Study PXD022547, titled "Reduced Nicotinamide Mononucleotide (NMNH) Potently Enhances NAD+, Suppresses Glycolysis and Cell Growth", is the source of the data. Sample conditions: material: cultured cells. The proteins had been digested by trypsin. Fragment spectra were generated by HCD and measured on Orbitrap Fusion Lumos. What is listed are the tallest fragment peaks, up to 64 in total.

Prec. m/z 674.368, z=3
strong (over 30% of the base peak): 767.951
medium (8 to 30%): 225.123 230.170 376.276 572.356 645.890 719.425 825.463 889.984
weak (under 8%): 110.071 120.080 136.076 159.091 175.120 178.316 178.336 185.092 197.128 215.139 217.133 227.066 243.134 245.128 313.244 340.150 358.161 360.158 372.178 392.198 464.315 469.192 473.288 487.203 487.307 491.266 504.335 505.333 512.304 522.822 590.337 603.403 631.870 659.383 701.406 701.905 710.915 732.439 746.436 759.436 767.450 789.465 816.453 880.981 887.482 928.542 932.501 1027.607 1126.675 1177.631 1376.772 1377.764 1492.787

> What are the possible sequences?
(ac)-SLEDPFFVVRGEVQK(tmt) (prob. 99%)

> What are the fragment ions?
  376.276 y(1)+
  504.335 y(2)+
  603.403 y(3)+
  732.439 y(4)+
  789.465 y(5)+
  473.288 y(6)++
  522.822 y(7)++
  572.356 y(8)++
  645.890 y(9)++
  719.425 y(10)++
  767.951 y(11)++
  825.463 y(12)++
  889.984 y(13)++
  243.134 b(2)+
  372.178 b(3)+
  487.203 b(4)+
  487.307 y(2)-NH3+
  928.542 y(6)-NH3+
  1027.607 y(7)-NH3+
  1126.675 y(8)-NH3+
  710.915 y(10)-NH3++
  759.436 y(11)-NH3++
  816.453 y(12)-H2O++
  880.981 y(13)-H2O++
  225.123 b(2)-H2O+
  469.192 b(4)-H2O+
  215.139 a(2)+
  217.133 int. PF-CO
  245.128 int. PF
  340.150 int. LED-H2O
  358.161 int. LED
  360.158 int. DPF
  392.198 int. PFF
  491.266 int. PFFV
  590.337 int. PFFVV
  746.436 int. PFFVVR
  120.080 immonium F
  230.170 whole tag